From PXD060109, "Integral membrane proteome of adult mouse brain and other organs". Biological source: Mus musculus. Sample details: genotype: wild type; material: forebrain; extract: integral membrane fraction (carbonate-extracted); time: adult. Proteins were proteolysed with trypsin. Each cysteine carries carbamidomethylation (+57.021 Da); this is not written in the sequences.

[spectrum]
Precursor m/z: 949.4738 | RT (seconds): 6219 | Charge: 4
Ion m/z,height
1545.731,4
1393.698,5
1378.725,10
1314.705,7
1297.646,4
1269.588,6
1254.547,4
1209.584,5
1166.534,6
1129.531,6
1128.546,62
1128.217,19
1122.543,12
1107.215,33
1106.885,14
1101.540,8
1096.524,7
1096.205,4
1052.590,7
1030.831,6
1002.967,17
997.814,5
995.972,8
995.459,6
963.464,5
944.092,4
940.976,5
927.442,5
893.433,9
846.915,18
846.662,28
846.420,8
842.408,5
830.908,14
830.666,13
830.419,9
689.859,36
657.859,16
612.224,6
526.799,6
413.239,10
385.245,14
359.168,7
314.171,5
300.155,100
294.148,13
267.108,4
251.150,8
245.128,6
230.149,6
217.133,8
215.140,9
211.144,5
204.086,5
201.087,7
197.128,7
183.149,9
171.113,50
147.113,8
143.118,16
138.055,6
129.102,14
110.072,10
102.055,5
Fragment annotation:
y1	147.113
y2	294.148
y8	1052.590
y8(2+)	526.799
y11	1378.725
y11(2+)	689.859
y28(3+)	1128.217
b2	171.113
b3	300.155
b4	413.239
y1-H2O	129.102
y2-CH4SO	230.149
y11-CH4SO(2+)	657.859
a2	143.118
a4	385.245
AEI internal	314.171
imm. E	102.055
imm. H	110.072
y28(3+) iso1	1128.546
Suggested sequence: VAEIPFNSTNKYQLSIHETEDPNDNRYLLVM[Oxidation]K, probability 0.90
Modified residues: oxidation on M31
Mass error: +1.0 ppm
Share of listed intensity explained: 52%
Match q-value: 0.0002
Protein: Sodium/potassium-transporting ATPase subunit alpha-3 (Atp1a3, Q6PIC6)
Precursor neutral mass: 3793.866 Da